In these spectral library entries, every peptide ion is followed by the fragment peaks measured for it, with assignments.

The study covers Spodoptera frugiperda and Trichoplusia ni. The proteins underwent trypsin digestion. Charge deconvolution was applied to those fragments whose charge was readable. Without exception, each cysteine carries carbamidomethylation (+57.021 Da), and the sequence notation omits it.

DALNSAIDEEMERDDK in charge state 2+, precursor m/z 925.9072
129.1024 | 11 (y1-H2O); 130.0865 | 11 (y1-NH3); 147.1129 | 17 (y1); 159.0765 | 37 (a2); 187.0715 | 81 (b2); 202.0824 | 38 (internal-NS); 228.1344 | 31 (internal-LN); 255.1342 | 12
256.0924 | 11; 262.1400 | 34 (y2); 272.1603 | 11 (a3); 273.1196 | 21 (internal-NSA); 300.1553 | 45 (b3); 315.1664 | 12 (internal-LNS); 327.1302 | 17; 369.1773 | 18
414.1994 | 14 (b4); 440.2148 | 14; 501.2305 | 16 (b5); 533.2702 | 20 (y4); 555.2428 | 13 (b6-NH3); 572.2664 | 11 (b6); 793.3506 | 24 (y6); 905.3323 | 15
922.3926 | 17 (y7); 1020.3581 | 15; 1033.4229 | 18 (y8-H2O); 1038.3682 | 15; 1051.4359 | 58 (y8); 1133.4403 | 12; 1151.4539 | 16; 1166.4634 | 100 (y9)
1279.5476 | 70 (y10); 1350.5842 | 52 (y11); 1419.6029 | 12 (y12-H2O); 1437.6158 | 60 (y12); 1533.6403 | 12 (y13-H2O); 1534.6366 | 13 (y13-NH3); 1551.6573 | 47 (y13); 1850.8018 | 17 (precursor)
Estimated confidence: 99%

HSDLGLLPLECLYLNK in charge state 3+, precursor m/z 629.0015
110.0716 | 42 (immonium H); 120.0810 | 25; 129.1023 | 33 (y1-H2O); 130.0864 | 10 (y1-NH3); 136.0757 | 19 (immonium Y); 147.1128 | 18 (y1); 175.1192 | 9; 183.1492 | 52 (internal-LP-CO)
199.1805 | 12; 201.1234 | 32 (internal-DL-CO); 211.1440 | 28 (internal-LP); 225.0984 | 14 (b2); 226.1189 | 13; 229.1189 | 11 (internal-DL); 244.1291 | 10 (y2-NH3); 261.1559 | 34 (y2)
274.1218 | 12 (internal-CL); 340.1248 | 14 (b3); 340.1862 | 22 (internal-PLE); 374.2392 | 16 (y3); 385.1533 | 12 (internal-LEC-H2O); 403.1648 | 12 (internal-LEC); 437.1852 | 19 (internal-CLY); 453.2097 | 9 (b4)
500.2174 | 15 (internal-PLEC); 510.2309 | 52 (b5); 537.3039 | 24 (y4); 595.3203 | 34 (a6); 605.3045 | 20 (b6-H2O); 613.3018 | 12 (internal-PLECL); 623.3145 | 100 (b6); 708.4030 | 18 (a7)
718.3865 | 11 (b7-H2O); 736.3991 | 58 (b7); 776.3663 | 14 (internal-PLECLY); 810.4161 | 15 (y6); 908.4835 | 14; 939.4592 | 27 (y7); 1052.5444 | 13 (y8); 1149.5953 | 41 (y9)
Estimated confidence: 99%

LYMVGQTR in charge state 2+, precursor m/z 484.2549
110.0715 | 44; 120.0810 | 24; 125.0710 | 9; 129.1023 | 34; 130.0864 | 16; 136.0757 | 100 (immonium Y); 145.0970 | 7; 147.1127 | 24
155.0929 | 6; 158.0914 | 8 (y1-NH3); 159.0919 | 9; 173.0922 | 7; 175.1190 | 35 (y1); 189.0868 | 8; 201.1234 | 7; 203.1212 | 10 (internal-MV-CO)
204.1345 | 9; 218.1498 | 6; 226.1184 | 6; 231.1151 | 8 (internal-MV); 244.1655 | 17; 246.0987 | 10; 249.1596 | 65 (a2); 255.1439 | 19
259.1404 | 8 (b2-H2O); 267.1157 | 8; 272.1720 | 7; 277.1541 | 31 (b2); 284.1396 | 8; 298.0949 | 6; 337.1072 | 8; 341.2183 | 43
369.1976 | 8; 461.2464 | 34 (y4); 527.3314 | 6; 560.3168 | 39 (y5); 642.3577 | 6; 691.3552 | 71 (y6); 752.3962 | 6; 854.4156 | 20 (y7)
Estimated confidence: 99%

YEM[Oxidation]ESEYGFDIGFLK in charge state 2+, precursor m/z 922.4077
110.0715 | 41; 120.0810 | 54 (immonium F); 129.1023 | 35 (y1-H2O); 130.0864 | 22 (y1-NH3); 136.0757 | 100 (immonium Y); 147.1128 | 48 (y1); 169.1334 | 18; 171.1129 | 27 (internal-IG)
175.1190 | 46; 197.1283 | 27; 199.1078 | 20; 213.0867 | 15; 215.1390 | 16; 217.0818 | 14 (internal-ES); 249.0907 | 23 (internal-EM[Oxidation]-CO); 259.0746 | 46 (internal-EM[Oxidation]-H2O)
260.1966 | 38 (y2); 265.1180 | 45 (a2); 267.1082 | 14; 277.0853 | 53 (internal-EM[Oxidation]); 293.1131 | 47 (b2); 296.1967 | 14; 314.1349 | 17; 375.2023 | 20
407.2658 | 15 (y3); 440.1479 | 30 (b3); 443.1775 | 20; 464.2873 | 74 (y4); 577.3707 | 58 (y5); 692.4021 | 18 (y6); 846.4525 | 15; 896.4887 | 55 (y8)
945.5236 | 18; 1050.4952 | 23; 1059.5543 | 40 (y9); 1105.5521 | 41; 1120.5299 | 24; 1188.5948 | 18 (y10); 1218.6351 | 18; 1275.6271 | 15 (y11)
Estimated confidence: 99%